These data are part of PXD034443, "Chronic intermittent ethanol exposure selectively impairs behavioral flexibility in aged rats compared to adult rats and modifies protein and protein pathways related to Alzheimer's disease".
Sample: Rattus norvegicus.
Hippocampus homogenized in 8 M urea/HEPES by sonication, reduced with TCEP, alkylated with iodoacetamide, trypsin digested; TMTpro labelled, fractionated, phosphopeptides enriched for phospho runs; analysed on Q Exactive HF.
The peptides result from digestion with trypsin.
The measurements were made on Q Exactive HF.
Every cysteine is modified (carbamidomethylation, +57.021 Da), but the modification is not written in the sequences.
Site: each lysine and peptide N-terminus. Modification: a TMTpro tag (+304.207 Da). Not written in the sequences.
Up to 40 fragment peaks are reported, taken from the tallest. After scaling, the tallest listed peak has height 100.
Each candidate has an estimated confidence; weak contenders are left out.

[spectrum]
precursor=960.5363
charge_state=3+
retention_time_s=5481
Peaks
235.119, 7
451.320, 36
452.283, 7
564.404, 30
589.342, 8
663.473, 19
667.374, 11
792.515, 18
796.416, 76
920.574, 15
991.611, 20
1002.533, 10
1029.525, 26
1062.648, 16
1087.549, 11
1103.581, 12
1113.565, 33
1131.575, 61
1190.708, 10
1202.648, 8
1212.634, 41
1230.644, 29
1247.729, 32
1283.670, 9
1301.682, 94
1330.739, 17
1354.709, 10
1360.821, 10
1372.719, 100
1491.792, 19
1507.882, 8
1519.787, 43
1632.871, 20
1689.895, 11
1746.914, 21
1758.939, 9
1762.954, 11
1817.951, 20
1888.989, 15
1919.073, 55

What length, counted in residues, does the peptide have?
Number of residues: 23.

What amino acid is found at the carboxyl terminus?
Lysine, K.

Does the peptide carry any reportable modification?
No.

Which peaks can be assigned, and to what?
- 451.320: y1+ +K
- 564.404: y2+ +I
- 663.473: y3+ +V
- 792.515: y4+ +E
- 920.574: y5+ +Q
- 991.611: y6+ +A
- 1062.648: y7+ +A
- 1190.708: y9+ +GA
- 1247.729: y10+ +G
- 1360.821: y11+ +L
- 1507.882: y12+ +F
- 667.374: b4+
- 796.416: b5+ +E
- 1131.575: b8+ +PHT
- 1230.644: b9+ +V
- 1301.682: b10+ +A
- 1372.719: b11+ +A
- 1519.787: b12+ +F
- 1632.871: b13+ +L
- 1689.895: b14+ +G
- 1746.914: b15+ +G
- 1817.951: b16+ +A
- 1888.989: b17+ +A
- 1113.565: b8-H2O+
- 1212.634: b9-H2O+
- 1283.670: b10-H2O+
- 1354.709: b11-H2O+
- 1103.581: a8+
- 1202.648: a9+
- 1491.792: a12+
- 235.119: internal-PH

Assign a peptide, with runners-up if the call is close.
- YGAAEPHTVAAFLGGAAAQEVIK | 0.99

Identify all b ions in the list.
b4, b5, b8, b9, b10, b11, b12, b13, b14, b15, b16 and b17.

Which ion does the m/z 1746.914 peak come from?
The ion at m/z 1746.914 is b15+, corresponding to the first 15 residues (YGAAEPHTVAAFLGG), charge 1+.